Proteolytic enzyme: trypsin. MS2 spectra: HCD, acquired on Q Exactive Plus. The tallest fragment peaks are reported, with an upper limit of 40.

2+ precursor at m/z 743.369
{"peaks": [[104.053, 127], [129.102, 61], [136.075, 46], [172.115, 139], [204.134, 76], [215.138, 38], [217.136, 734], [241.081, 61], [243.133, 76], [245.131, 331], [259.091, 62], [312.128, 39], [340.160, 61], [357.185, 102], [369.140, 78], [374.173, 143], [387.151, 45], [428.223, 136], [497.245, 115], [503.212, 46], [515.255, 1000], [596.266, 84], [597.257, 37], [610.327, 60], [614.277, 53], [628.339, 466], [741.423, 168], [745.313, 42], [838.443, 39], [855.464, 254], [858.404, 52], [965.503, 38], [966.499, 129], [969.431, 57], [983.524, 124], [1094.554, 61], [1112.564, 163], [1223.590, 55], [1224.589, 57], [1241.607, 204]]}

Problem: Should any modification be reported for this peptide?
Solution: Yes, the peptide carries oxidation on H11.

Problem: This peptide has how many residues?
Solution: Residue count: 13.

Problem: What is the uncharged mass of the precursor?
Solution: The m/z less the proton mass (1.00728), all multiplied by 2, is 1484.723 Da.

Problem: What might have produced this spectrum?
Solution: MLEEQNLISAH[+15.9949]GK [0.90]

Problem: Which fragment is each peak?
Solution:
ion	m/z
M immonium	104.053
y1-H2O	129.102
y2	204.134
internal-LE-CO	215.138
a2	217.136
internal-EE-H2O	241.081
internal-LE	243.133
b2	245.131
internal-EE	259.091
internal-SAH[+15.9949]	312.128
y3-NH3	340.160
y3	357.185
internal-EEQ-H2O	369.140
b3	374.173
internal-EEQ	387.151
y4	428.223
y5-H2O	497.245
b4	503.212
y5	515.255
y6-H2O	610.327
y6	628.339
y7	741.423
b6	745.313
y8-NH3	838.443
y8	855.464
b7	858.404
y9-H2O	965.503
y9-NH3	966.499
y9	983.524
y10-H2O	1094.554
y10	1112.564
y11-H2O	1223.590
y11-NH3	1224.589
y11	1241.607

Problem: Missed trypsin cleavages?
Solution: Zero.

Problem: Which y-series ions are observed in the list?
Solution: y2, y3, y4, y5, y6, y7, y8, y9, y10 and y11.

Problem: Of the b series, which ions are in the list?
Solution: b2, b3, b4, b6 and b7.